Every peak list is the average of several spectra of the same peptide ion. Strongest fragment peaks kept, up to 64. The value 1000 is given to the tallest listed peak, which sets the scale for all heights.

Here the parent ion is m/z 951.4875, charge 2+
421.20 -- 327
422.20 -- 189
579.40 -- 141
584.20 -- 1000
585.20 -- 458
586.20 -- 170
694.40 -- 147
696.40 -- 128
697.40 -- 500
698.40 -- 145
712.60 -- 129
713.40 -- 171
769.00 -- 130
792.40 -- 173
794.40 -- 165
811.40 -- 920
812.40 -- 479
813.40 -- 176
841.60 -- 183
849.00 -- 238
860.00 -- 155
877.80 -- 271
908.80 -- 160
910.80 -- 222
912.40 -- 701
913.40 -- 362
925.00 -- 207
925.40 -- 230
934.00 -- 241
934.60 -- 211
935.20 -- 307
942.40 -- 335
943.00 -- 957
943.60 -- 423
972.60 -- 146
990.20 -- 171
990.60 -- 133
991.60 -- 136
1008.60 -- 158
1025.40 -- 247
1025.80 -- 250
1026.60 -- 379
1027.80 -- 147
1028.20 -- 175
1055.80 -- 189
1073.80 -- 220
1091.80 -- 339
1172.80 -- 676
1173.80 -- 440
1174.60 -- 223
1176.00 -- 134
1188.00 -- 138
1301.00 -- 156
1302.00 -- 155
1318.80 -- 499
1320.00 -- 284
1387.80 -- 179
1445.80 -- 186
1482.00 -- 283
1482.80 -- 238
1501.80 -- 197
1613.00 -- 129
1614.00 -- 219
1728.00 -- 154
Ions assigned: 421.20 = y3 | 584.20 = y4 | 585.20 = y4 13C | 697.40 = y5 | 698.40 = y5 13C | 712.60 = b7-H2O | 794.40 = y6-NH3 | 811.40 = y6 | 812.40 = y6 13C | 912.40 = y7 | 913.40 = y7 13C | 942.40 = p-H2O(2+) | 972.60 = b9-H2O | 990.60 = b9 | 1008.60 = y8-NH3 | 1025.80 = y8 | 1073.80 = b10-H2O | 1091.80 = b10 | 1172.80 = y9 | 1173.80 = y9 13C | 1318.80 = b12 | 1320.00 = b12 13C | 1482.00 = b13 | 1482.80 = b13 13C | 1501.80 = y12 | 1613.00 = b14 | 1728.00 = b15
Ranking:
1. STLVDTLFLTNLYMDR [0.99]
Modifications: none; Backbone bonds with an ion: 10 of 15; Residues the ladder does not order: S1-V4, D5-L7

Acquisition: Sample: Danio rerio. Spectra were acquired by CID fragmentation. Expect fragment mass errors of up to 0.5 m/z.